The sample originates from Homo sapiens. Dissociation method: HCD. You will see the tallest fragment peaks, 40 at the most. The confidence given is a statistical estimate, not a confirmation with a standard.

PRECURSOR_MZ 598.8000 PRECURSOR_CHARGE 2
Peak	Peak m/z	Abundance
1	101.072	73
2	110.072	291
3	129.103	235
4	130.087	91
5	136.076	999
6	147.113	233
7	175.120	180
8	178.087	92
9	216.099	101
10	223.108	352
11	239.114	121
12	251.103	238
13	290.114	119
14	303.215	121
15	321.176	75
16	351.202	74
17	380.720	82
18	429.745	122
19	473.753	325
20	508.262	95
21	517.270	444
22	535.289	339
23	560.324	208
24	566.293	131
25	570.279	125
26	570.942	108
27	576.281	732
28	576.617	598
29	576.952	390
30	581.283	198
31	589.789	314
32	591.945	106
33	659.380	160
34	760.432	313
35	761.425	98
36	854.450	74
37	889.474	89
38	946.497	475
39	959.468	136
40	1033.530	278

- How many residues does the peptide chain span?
  10 amino acid residues.

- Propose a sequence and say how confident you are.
  YSGETVQERK (99%)

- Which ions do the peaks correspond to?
  147.113  y1
303.215  y2
659.380  y5
760.432  y6
380.720  y6++
889.474  y7
946.497  y8
473.753  y8++
1033.530  y9
517.270  y9++
251.103  b2
129.103  y1-H2O
130.087  y1-NH3
508.262  y9-H2O++
290.114  b3-H2O
223.108  a2
589.789  precursor-H2O++
101.072  immonium Q
136.076  immonium Y

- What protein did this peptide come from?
  Complex I assembly factor TIMMDC1, mitochondrial (TIMMDC1, Q9NPL8), residues 212 to 221.

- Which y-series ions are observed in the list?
  y1, y2, y5, y6, y7, y8 and y9.